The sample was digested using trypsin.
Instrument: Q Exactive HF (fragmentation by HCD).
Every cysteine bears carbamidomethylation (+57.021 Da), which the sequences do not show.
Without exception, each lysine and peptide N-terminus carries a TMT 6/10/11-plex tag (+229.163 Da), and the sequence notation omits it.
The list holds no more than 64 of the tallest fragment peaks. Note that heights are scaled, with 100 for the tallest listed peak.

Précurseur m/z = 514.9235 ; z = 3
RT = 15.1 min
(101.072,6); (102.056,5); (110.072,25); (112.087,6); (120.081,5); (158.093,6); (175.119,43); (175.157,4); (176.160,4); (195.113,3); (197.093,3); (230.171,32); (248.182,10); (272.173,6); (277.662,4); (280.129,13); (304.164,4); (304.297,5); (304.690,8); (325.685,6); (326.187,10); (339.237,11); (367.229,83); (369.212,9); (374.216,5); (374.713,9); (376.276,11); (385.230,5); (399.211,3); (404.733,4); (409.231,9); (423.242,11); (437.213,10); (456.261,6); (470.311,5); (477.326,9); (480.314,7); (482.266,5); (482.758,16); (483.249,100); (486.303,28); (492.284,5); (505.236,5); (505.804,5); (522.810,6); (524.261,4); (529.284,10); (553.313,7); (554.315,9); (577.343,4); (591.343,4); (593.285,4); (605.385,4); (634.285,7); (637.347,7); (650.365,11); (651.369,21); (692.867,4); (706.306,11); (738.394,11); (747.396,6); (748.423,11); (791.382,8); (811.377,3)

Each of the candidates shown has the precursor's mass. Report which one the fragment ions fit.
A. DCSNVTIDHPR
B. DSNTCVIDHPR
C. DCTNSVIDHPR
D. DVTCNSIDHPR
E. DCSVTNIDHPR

DCSNVTIDHPR, labeled A.

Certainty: confident, 99%
Ions assigned:
175.119 y1 +R
272.173 y2 +P
409.231 y3 +H
524.261 y4 +D
637.347 y5 +I
738.394 y6 +T
505.236 b2 +DC
706.306 b4 +SN
158.093 y1-NH3
110.072 immonium H
112.087 immonium R-NH3
230.171 intact tag